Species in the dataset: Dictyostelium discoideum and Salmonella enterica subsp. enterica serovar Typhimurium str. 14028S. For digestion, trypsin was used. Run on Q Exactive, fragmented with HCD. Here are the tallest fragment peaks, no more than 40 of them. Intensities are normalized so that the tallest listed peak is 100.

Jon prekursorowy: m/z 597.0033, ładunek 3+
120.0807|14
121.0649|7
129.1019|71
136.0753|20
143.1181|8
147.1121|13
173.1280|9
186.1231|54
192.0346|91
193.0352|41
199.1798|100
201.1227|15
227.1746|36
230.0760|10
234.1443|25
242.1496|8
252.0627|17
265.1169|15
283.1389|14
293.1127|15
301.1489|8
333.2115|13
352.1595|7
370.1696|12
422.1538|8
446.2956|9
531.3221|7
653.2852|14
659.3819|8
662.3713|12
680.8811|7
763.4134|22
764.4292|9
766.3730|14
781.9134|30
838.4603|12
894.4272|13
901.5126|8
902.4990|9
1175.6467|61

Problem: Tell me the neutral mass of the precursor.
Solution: The expression (m/z − 1.00728) × 3 evaluates to 1787.988 Da.

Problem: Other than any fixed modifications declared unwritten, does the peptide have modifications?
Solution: Negative.

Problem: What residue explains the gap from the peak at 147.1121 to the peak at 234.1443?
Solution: For a gap of 87.0322, the match is serine (S), with residue mass 87.0320.

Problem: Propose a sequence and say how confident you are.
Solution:
#1 ILSDGKPTTITSEIVSK, probability 99%

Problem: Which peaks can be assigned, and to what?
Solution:
- a2, 199.1798
- y1-18, 129.1019
- y11, 1175.6467
- b2, 227.1746
- y15^2+, 781.9134
- y2, 234.1443
- y7, 763.4134
- y1, 147.1121
- y3, 333.2115
- y16^2+, 838.4603
- y6, 662.3713
- y4, 446.2956
- int DGK, 301.1489
- y13^2+, 680.8811

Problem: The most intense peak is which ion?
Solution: The peak at m/z 199.1798 is assigned to a2, which represents the first 2 residues (IL), charge 1+, minus CO.